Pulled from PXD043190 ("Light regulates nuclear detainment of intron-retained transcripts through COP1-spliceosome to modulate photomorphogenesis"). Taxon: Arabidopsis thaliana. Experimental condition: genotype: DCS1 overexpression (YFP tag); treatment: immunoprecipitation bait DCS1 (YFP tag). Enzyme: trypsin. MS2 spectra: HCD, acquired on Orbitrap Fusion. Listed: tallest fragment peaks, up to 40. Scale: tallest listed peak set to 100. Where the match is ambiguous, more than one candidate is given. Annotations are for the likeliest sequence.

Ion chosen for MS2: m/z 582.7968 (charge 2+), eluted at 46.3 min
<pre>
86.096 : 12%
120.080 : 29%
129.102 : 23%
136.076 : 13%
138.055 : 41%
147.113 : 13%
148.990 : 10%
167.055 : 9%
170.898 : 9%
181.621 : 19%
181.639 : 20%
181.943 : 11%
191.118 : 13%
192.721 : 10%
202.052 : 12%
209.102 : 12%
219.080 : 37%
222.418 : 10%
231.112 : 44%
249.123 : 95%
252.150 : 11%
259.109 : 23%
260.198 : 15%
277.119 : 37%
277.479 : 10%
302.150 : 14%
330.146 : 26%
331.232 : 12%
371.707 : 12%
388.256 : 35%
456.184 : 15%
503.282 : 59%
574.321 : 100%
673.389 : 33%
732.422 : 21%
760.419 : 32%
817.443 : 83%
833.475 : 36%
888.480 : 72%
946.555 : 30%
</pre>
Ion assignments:
147.113,y1 +K
260.198,y2 +L
331.232,y3 +A
388.256,y4 +G
503.282,y5 +N(deam)
574.321,y6 +A
673.389,y7 +V
760.419,y8 +S
817.443,y9 +G
888.480,y10 +A
277.119,b2 +EF
129.102,y1-18
371.707,y8-18^2
259.109,b2-18
330.146,b3-18
249.123,a2
86.096,imm(L/I)
120.080,imm(F)
Assignment: EFAGSVAN(deam)GALK (99%)
Elemental formula: C51H81N13O18
Calculated mass: 1163.5823 Da
Precursor mass error: -2.8 ppm
Share of listed intensity explained: 64%
Bonds covered: 10 of 11
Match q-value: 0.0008
Observed mass: 1163.579 Da